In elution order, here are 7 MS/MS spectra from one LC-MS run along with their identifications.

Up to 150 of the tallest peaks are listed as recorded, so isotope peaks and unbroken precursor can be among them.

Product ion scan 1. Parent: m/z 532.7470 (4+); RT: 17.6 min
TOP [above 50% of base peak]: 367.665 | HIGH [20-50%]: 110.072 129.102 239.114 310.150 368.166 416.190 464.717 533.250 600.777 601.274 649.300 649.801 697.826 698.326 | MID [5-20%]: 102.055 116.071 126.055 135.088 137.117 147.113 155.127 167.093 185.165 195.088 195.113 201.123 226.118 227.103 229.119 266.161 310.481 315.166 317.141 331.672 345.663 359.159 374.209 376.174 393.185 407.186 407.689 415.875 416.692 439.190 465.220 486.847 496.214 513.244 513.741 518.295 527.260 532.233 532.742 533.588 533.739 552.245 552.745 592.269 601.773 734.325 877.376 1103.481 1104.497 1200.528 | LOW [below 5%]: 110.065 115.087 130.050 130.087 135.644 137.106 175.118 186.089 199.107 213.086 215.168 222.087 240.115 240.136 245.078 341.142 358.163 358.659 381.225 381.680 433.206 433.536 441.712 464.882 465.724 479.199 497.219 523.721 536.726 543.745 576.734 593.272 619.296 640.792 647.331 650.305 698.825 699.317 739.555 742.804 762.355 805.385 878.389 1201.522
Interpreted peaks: 147.113 [y1 +K] | 518.295 [y4 +NKE] | 647.331 [y5 +E] | 762.355 [y6 +D] | 381.680 [y6(2+)] | 877.376 [y7 +D] | 439.190 [y7(2+)] | 1103.481 [y9 +PE] | 552.245 [y9(2+)] | 1200.528 [y10 +P] | 600.777 [y10(2+)] | 649.300 [y11(2+) +P] | 433.206 [y11(3+)] | 697.826 [y12(2+) +P] | 239.114 [b2 +TH] | 376.174 [b3 +H] | 619.296 [b5 +KD] | 310.150 [b5(2+)] | 734.325 [b6 +D] | 367.665 [b6(2+)] | 416.190 [b7(2+) +P] | 464.717 [b8(2+) +P] | 513.244 [b9(2+) +P] | 129.102 [y1-18] | 130.087 [y1-17] | 315.166 [y5-18(2+)] | 592.269 [y10-17(2+)] | 640.792 [y11-17(2+)] | 358.163 [b3-18] | 358.659 [b6-18(2+)] | 407.186 [b7-18(2+)] | 532.742 [p(4+)] | 195.113 [int PP] | 199.107 [int PE-28] | 213.086 [int DP] | 227.103 [int PE] | 245.078 [int ED] | 266.161 [int HK] | 496.214 [int HKDD] | 102.055 [imm E] | 110.072 [imm H] | 240.115 [b2 M+1] | 368.166 [b6(2+) M+1] | 407.689 [b7-18(2+) M+1] | 416.692 [b7(2+) M+1] | 433.536 [y11(3+) M+1] | 465.220 [b8(2+) M+1] | 465.724 [b8(2+) M+2] | 497.219 [int HKDD M+1] | 552.745 [y9(2+) M+1] | 601.274 [y10(2+) M+1] | 601.773 [y10(2+) M+2] | 649.801 [y11(2+) M+1] | 650.305 [y11(2+) M+2] | 698.326 [y12(2+) M+1] | 698.825 [y12(2+) M+2] | 1201.522 [y10 M+1]
Best hit: THHKDDPPPPEDDENKEK
Confidence: 99%
Mods: none; Intensity explained: 71%; Species: Homo sapiens; Order not fixed by the main ion series: T1-H2, K4-D5, P10-E11, N15-E17

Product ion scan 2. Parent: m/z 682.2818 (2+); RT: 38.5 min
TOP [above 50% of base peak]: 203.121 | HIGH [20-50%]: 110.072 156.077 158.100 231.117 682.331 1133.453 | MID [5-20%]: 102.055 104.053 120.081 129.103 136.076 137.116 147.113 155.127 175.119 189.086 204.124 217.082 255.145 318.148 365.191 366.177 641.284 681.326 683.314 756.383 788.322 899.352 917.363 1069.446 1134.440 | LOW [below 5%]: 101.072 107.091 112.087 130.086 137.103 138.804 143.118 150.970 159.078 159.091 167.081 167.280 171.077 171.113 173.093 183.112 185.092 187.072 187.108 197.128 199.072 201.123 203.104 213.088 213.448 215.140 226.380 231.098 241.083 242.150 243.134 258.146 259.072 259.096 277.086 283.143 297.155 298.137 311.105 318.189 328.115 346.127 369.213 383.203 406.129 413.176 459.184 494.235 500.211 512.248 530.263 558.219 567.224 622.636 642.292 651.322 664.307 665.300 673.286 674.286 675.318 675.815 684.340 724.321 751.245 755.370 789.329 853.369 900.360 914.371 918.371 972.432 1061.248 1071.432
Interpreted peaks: 156.077 [y1 +H] | 255.145 [y2 +V] | 383.203 [y3 +Q] | 512.248 [y4 +E] | 641.284 [y5 +E] | 788.322 [y6 +M[Oxidation]] | 917.363 [y7 +E] | 459.184 [y7(2+)] | 1133.453 [y9 +SE] | 567.224 [y9(2+)] | 231.117 [b2 +MV] | 318.148 [b3 +S] | 365.191 [y3-18] | 366.177 [y3-17] | 494.235 [y4-18] | 724.321 [y6-64] | 853.369 [y7-64] | 899.352 [y7-18] | 1069.446 [y9-64] | 558.219 [b5-18] | 203.121 [a2] | 187.108 [int VS] | 189.086 [int SE-28] | 199.072 [int SE-18] | 217.082 [int SE] | 259.072 [int EM[Oxidation]-18] | 277.086 [int EM[Oxidation]] | 328.115 [int SEE-18] | 346.127 [int SEE] | 406.129 [int EEM[Oxidation]] | 101.072 [imm Q] | 102.055 [imm E] | 104.053 [imm M] | 110.072 [imm H] | 204.124 [a2 M+1] | 642.292 [y5 M+1] | 789.329 [y6 M+1] | 900.360 [y7-18 M+1] | 918.371 [y7 M+1]
Best hit: MVSEEM[Oxidation]EEQVH
Confidence: 99%
Mods: oxidation on M6; Intensity explained: 58%; Species: Homo sapiens; Order not fixed by the main ion series: M1-V2

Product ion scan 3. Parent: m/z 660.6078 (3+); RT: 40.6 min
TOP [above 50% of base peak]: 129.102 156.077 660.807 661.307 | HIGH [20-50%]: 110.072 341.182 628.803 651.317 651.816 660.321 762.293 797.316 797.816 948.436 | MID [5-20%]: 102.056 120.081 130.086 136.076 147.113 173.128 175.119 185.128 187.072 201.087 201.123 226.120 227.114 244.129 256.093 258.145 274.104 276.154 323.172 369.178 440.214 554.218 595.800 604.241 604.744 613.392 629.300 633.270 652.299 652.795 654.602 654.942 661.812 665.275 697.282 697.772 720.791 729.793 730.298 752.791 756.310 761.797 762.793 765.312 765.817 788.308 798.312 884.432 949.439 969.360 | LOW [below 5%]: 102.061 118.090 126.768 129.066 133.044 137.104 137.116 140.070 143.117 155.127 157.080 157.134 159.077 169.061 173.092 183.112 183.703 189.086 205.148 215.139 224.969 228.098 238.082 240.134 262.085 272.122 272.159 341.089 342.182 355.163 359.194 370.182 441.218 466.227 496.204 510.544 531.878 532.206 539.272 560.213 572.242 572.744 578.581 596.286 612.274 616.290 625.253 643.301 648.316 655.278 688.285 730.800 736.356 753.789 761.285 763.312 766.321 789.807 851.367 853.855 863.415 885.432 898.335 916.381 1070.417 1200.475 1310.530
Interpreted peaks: 156.077 [y1 +H] | 227.114 [y2 +A] | 761.285 [y6] | 898.335 [y7 +H] | 969.360 [y8 +A] | 1070.417 [y9 +T] | 604.241 [y10(2+) +H] | 697.282 [y12(2+) +AD] | 761.797 [y13(2+) +E] | 797.316 [y14(2+) +A] | 853.855 [y15(2+) +L] | 187.072 [b2 +EG] | 274.104 [b3 +S] | 572.242 [y10-64(2+)] | 665.275 [y12-64(2+)] | 752.791 [y13-18(2+)] | 765.312 [y14-64(2+)] | 788.308 [y14-18(2+)] | 169.061 [b2-18] | 256.093 [b3-18] | 369.178 [b4-18] | 440.214 [b5-18] | 102.056 [a1] | 159.077 [a2] | 654.602 [p-18(3+)] | 240.134 [int GSL-18] | 258.145 [int GSL] | 272.122 [int AEA] | 272.159 [int SLA] | 110.072 [imm H] | 157.080 [y1 M+1] | 370.182 [b4-18 M+1] | 441.218 [b5-18 M+1] | 572.744 [y10-64(2+) M+1] | 604.744 [y10(2+) M+1] | 654.942 [p-18(3+) M+1] | 655.278 [p-18(3+) M+2] | 762.293 [y13(2+) M+1] | 762.793 [y13(2+) M+2] | 765.817 [y14-64(2+) M+1] | 766.321 [y14-64(2+) M+2] | 797.816 [y14(2+) M+1] | 798.312 [y14(2+) M+2]
Best hit: EGSLAEADHTAHEEM[Oxidation]EAH
Confidence: 99%
Mods: oxidation on M15; Intensity explained: 38%; Species: Homo sapiens; Order not fixed by the main ion series: E1-G2, A7-D8, E13-E16

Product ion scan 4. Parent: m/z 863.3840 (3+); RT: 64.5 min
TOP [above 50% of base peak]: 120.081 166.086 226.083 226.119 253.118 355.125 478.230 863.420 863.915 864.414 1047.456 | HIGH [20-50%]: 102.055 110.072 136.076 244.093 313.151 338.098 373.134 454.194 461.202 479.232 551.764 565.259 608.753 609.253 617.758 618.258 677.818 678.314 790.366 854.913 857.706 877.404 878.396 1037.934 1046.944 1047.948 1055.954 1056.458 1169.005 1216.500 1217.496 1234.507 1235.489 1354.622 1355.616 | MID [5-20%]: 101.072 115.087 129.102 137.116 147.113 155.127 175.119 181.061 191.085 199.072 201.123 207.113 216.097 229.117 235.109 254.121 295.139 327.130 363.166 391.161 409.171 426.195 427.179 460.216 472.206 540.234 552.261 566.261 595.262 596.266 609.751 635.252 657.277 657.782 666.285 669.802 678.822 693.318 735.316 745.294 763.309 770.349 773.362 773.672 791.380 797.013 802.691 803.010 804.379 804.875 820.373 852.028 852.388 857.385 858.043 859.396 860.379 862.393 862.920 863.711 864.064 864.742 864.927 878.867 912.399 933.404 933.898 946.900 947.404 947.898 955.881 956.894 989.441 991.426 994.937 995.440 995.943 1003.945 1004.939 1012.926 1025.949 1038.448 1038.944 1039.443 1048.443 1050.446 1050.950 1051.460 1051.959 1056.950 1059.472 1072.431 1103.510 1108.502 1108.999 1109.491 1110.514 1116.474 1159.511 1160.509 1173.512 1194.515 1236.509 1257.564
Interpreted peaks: 166.086 [y1 +F] | 253.118 [y2 +S] | 478.230 [y4 +PQ] | 565.259 [y5 +S] | 1160.509 [y10] | 1257.564 [y11 +P] | 1354.622 [y12 +P] | 677.818 [y12(2+)] | 994.937 [y18(2+)] | 1108.502 [y20(2+) +VQ] | 244.093 [b2 +EN] | 373.134 [b3 +E] | 472.206 [b4 +V] | 1234.507 [b11] | 617.758 [b11(2+)] | 666.285 [b12(2+) +P] | 1055.954 [b19(2+)] | 235.109 [y2-18] | 363.166 [y3-18] | 460.216 [y4-18] | 461.202 [y4-17] | 1056.458 [y9-17] | 1050.446 [y19-17(2+)] | 226.083 [b2-18] | 355.125 [b3-18] | 454.194 [b4-18] | 1216.500 [b11-18] | 608.753 [b11-18(2+)] | 657.277 [b12-18(2+)] | 946.900 [b17-18(2+)] | 1046.944 [b19-18(2+)] | 1159.511 [b21-18(2+)] | 102.055 [a1] | 216.097 [a2] | 857.385 [p-18(3+)] | 857.706 [p-17(3+)] | 201.123 [int LS] | 226.119 [int PQ] | 229.117 [int EV] | 295.139 [int SPQ-18] | 313.151 [int SPQ] | 693.318 [int PSEEHL] | 101.072 [imm Q] | 110.072 [imm H] | 120.081 [imm F] | 254.121 [y2 M+1] | 479.232 [y4 M+1] | 566.261 [y5 M+1] | 609.253 [b11-18(2+) M+1] | 609.751 [b11-18(2+) M+2] | 618.258 [b11(2+) M+1] | 657.782 [b12-18(2+) M+1] | 678.314 [y12(2+) M+1] | 678.822 [y12(2+) M+2] | 858.043 [p-17(3+) M+1] | 947.404 [b17-18(2+) M+1] | 947.898 [b17-18(2+) M+2] | 995.440 [y18(2+) M+1] | 995.943 [y18(2+) M+2] | 1050.950 [y19-17(2+) M+1] | 1051.460 [y19-17(2+) M+2] | 1051.959 [y19-17(2+) M+3] | 1108.999 [y20(2+) M+1] | 1109.491 [y20(2+) M+2] | 1217.496 [b11-18 M+1] | 1355.616 [y12 M+1]
Best hit: ENEVQSSHHGEPPSEEHLSPQSF
Confidence: 99%
Mods: none; Intensity explained: 54%; Species: Homo sapiens; Order not fixed by the main ion series: E1-N2, S6-E11, S14-L18, P20-Q21

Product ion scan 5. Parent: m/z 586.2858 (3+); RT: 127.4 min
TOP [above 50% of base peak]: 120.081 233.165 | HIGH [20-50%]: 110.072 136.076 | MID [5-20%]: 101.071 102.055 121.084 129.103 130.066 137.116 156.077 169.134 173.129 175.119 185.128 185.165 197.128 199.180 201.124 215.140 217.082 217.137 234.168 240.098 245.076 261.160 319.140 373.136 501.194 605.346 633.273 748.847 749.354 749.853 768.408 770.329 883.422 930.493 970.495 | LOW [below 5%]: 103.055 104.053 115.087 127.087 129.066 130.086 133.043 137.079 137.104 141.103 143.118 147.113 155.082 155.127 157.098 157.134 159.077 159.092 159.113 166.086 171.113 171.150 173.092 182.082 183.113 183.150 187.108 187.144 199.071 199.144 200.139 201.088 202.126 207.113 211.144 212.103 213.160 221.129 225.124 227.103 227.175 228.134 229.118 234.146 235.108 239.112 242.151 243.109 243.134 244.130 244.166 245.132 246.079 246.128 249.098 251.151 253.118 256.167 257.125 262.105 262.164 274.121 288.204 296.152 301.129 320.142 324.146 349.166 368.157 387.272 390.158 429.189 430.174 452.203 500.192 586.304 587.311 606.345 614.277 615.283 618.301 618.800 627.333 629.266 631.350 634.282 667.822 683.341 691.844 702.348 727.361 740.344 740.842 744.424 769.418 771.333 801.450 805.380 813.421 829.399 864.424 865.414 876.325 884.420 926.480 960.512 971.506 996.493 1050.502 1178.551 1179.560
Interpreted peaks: 182.082 [y1 +Y] | 319.140 [y2 +H] | 633.273 [y4 +WQ] | 770.329 [y5 +H] | 883.422 [y6 +L] | 996.493 [y7 +I] | 748.847 [y11(2+)] | 805.380 [y12(2+) +I] | 261.160 [b2 +FI] | 301.129 [y2-18] | 429.189 [y3-18] | 430.174 [y3-17] | 618.301 [y9-17(2+)] | 740.344 [y11-17(2+)] | 970.495 [b8-17] | 233.165 [a2] | 199.180 [int IL-28] | 201.124 [int ID-28] | 217.082 [int DE-28] | 227.175 [int IL] | 229.118 [int ID] | 242.151 [int QI] | 245.076 [int DE] | 251.151 [int LH] | 257.125 [int QQ] | 296.152 [int HW-28] | 324.146 [int HW] | 373.136 [int DEQ] | 452.203 [int HWQ] | 501.194 [int DEQQ] | 101.071 [imm Q] | 102.055 [imm E] | 110.072 [imm H] | 120.081 [imm F] | 136.076 [imm Y] | 159.092 [imm W] | 121.084 [imm F M+1] | 137.079 [imm Y M+1] | 202.126 [int ID-28 M+1] | 234.168 [a2 M+1] | 246.079 [int DE M+1] | 262.164 [b2 M+1] | 320.142 [y2 M+1] | 618.800 [y9-17(2+) M+1] | 634.282 [y4 M+1] | 740.842 [y11-17(2+) M+1] | 749.354 [y11(2+) M+1] | 749.853 [y11(2+) M+2] | 771.333 [y5 M+1] | 884.420 [y6 M+1] | 971.506 [b8-17 M+1]
Best hit: FIDEQQILHWQHY
Confidence: 99%
Mods: none; Intensity explained: 57%; Species: Homo sapiens; Order not fixed by the main ion series: D3-Q6, W10-Q11

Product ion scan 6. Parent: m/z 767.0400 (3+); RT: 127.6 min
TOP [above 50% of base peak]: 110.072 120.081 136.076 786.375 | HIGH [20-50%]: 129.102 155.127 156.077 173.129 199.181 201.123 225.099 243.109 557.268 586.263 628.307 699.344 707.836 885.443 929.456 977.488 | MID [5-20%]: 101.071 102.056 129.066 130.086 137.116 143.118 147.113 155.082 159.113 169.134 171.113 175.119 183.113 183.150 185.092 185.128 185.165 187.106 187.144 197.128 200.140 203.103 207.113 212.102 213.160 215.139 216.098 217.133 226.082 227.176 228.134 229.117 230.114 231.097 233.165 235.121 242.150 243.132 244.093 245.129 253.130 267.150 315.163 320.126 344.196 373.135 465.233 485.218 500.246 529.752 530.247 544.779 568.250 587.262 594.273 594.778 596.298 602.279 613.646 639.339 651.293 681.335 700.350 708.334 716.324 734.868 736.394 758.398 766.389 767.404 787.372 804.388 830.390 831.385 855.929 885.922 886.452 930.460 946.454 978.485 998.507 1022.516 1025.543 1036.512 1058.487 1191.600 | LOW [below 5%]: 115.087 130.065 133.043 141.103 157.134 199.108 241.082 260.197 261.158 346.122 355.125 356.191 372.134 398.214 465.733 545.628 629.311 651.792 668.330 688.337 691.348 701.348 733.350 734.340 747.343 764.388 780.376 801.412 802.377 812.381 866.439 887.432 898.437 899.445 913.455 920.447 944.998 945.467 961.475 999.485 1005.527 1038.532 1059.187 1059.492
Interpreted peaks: 156.077 [y1 +H] | 243.109 [y2 +S] | 356.191 [y3 +I] | 500.246 [y5 +GS] | 557.268 [y6 +G] | 628.307 [y7 +A] | 699.344 [y8 +A] | 786.375 [y9 +S] | 885.443 [y10 +V] | 225.099 [b2 +SH] | 372.134 [b3 +M[Oxidation]] | 485.218 [b4 +L] | 586.263 [b5 +T] | 830.390 [b7 +PF] | 929.456 [b8 +V] | 465.233 [b8(2+)] | 1058.487 [b9 +E] | 529.752 [b9(2+)] | 594.273 [b10(2+) +E] | 651.293 [b11(2+) +N] | 707.836 [b12(2+) +L] | 681.335 [y8-18] | 899.445 [y18-17(2+)] | 568.250 [b5-18] | 766.389 [b7-64] | 812.381 [b7-18] | 101.071 [int AG-28] | 129.066 [int AG] | 159.113 [int VS-28] | 171.113 [int TP-28] | 173.129 [int SI-28] | 183.113 [int SI-18] | 185.165 [int LV-28] | 187.106 [int VS] | 187.144 [int LT-28] | 197.128 [int LT-18] | 199.108 [int TP] | 200.140 [int NL-28] | 201.123 [int SI] | 212.102 [int SAA-18] | 213.160 [int LV] | 215.139 [int LT] | 216.098 [int EN-28] | 217.133 [int PF-28] | 226.082 [int EN-18] | 228.134 [int NL] | 229.117 [int VE] | 230.114 [int SAA] | 244.093 [int EN] | 245.129 [int PF] | 344.196 [int PFV] | 355.125 [int EEN-18] | 373.135 [int EEN] | 602.279 [int PFVEE] | 716.324 [int PFVEEN] | 102.056 [imm E] | 110.072 [imm H] | 120.081 [imm F] | 465.733 [b8(2+) M+1] | 587.262 [b5 M+1] | 594.778 [b10(2+) M+1] | 629.311 [y7 M+1] | 651.792 [b11(2+) M+1] | 700.350 [y8 M+1] | 701.348 [y8 M+2] | 708.334 [b12(2+) M+1] | 787.372 [y9 M+1] | 886.452 [y10 M+1] | 930.460 [b8 M+1] | 1059.492 [b9 M+1]
Best hit: SHM[Oxidation]LTPFVEENLVSAAGGSISH
Confidence: 99%
Mods: oxidation on M3; Intensity explained: 61%; Species: Homo sapiens; Order not fixed by the main ion series: S1-H2, P6-F7, G18-S19

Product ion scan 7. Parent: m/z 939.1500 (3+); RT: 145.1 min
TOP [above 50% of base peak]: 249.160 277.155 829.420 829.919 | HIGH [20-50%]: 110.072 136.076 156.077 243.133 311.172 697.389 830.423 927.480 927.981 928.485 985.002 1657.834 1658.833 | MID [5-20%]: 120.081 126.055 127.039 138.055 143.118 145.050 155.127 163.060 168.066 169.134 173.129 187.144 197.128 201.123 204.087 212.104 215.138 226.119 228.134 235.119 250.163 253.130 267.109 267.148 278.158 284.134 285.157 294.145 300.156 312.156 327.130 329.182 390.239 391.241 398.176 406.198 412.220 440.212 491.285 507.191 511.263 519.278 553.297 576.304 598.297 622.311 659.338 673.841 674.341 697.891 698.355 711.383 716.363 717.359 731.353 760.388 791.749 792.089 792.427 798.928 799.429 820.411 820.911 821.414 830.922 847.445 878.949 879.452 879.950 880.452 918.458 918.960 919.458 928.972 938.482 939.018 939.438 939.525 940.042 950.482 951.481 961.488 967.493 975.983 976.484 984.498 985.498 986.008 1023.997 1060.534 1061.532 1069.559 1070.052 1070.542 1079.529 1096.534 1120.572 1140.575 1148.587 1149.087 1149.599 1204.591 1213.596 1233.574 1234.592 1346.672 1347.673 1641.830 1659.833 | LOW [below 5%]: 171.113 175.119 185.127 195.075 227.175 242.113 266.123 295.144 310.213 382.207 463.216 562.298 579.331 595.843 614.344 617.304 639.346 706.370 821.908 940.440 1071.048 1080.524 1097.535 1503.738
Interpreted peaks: 156.077 [y1 +H] | 284.134 [y2 +Q] | 398.176 [y3 +N] | 511.263 [y4 +L] | 598.297 [y5 +S] | 711.383 [y6 +L] | 967.493 [y8 +QQ] | 1096.534 [y9 +E] | 1233.574 [y10 +H] | 617.304 [y10(2+)] | 1346.672 [y11 +L] | 673.841 [y11(2+)] | 731.353 [y12(2+) +D] | 1657.834 [y14 +PV] | 829.420 [y14(2+)] | 878.949 [y15(2+) +V] | 927.480 [y16(2+) +P] | 984.498 [y17(2+) +N] | 1069.559 [y19(2+) +GI] | 1148.587 [y21(2+) +GT] | 277.155 [b2 +LY] | 390.239 [b3 +L] | 519.278 [b4 +E] | 576.304 [b5 +G] | 847.445 [b8 +TGI] | 961.488 [b9 +N] | 266.123 [y2-18] | 267.109 [y2-17] | 821.414 [y7-18] | 950.482 [y8-17] | 1079.529 [y9-17] | 820.411 [y14-18(2+)] | 820.911 [y14-17(2+)] | 918.458 [y16-18(2+)] | 975.983 [y17-17(2+)] | 1060.534 [y19-18(2+)] | 1204.591 [y22-17(2+)] | 659.338 [b6-18] | 716.363 [b7-18] | 249.160 [a2] | 491.285 [a4] | 143.118 [int GI-28] | 169.134 [int PV-28] | 171.113 [int GI] | 173.129 [int LS-28] | 197.128 [int PV] | 201.123 [int LS] | 212.104 [int NP] | 215.138 [int LE-28] | 228.134 [int IN] | 243.133 [int LE] | 285.157 [int GIN] | 300.156 [int LEG] | 311.172 [int NPV] | 312.156 [int PVD] | 329.182 [int QLS] | 382.207 [int GINP] | 406.198 [int YLE] | 463.216 [int YLEG] | 562.298 [int PVDLH] | 110.072 [imm H] | 136.076 [imm Y] | 250.163 [a2 M+1] | 278.158 [b2 M+1] | 391.241 [b3 M+1] | 674.341 [y11(2+) M+1] | 829.919 [y14(2+) M+1] | 830.423 [y14(2+) M+2] | 830.922 [y14(2+) M+3] | 879.452 [y15(2+) M+1] | 879.950 [y15(2+) M+2] | 880.452 [y15(2+) M+3] | 918.960 [y16-18(2+) M+1] | 919.458 [y16-18(2+) M+2] | 927.981 [y16(2+) M+1] | 928.485 [y16(2+) M+2] | 951.481 [y8-17 M+1] | 976.484 [y17-17(2+) M+1] | 985.002 [y17(2+) M+1] | 985.498 [y17(2+) M+2] | 986.008 [y17(2+) M+3] | 1070.052 [y19(2+) M+1] | 1080.524 [y9-17 M+1] | 1097.535 [y9 M+1] | 1149.087 [y21(2+) M+1] | 1347.673 [y11 M+1] | 1658.833 [y14 M+1] | 1659.833 [y14 M+2]
Best hit: LYLEGTGINPVPVDLHEQQLSLNQH as its M+1 isotope
Confidence: 90%
Mods: none; Intensity explained: 73%; Species: Homo sapiens; Order not fixed by the main ion series: L1-Y2, G7-I8, P12-V13

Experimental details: Sampled organism(s): Homo sapiens. Recorded for this sample: material: formalin-fixed paraffin-embedded tumor tissue; clinical group: diffuse large B-cell lymphoma; mixed: patient tumor and super-SILAC cell line standard; extract: tryptic peptides, strong anion exchange fractionation. Ion dissociation was performed by HCD.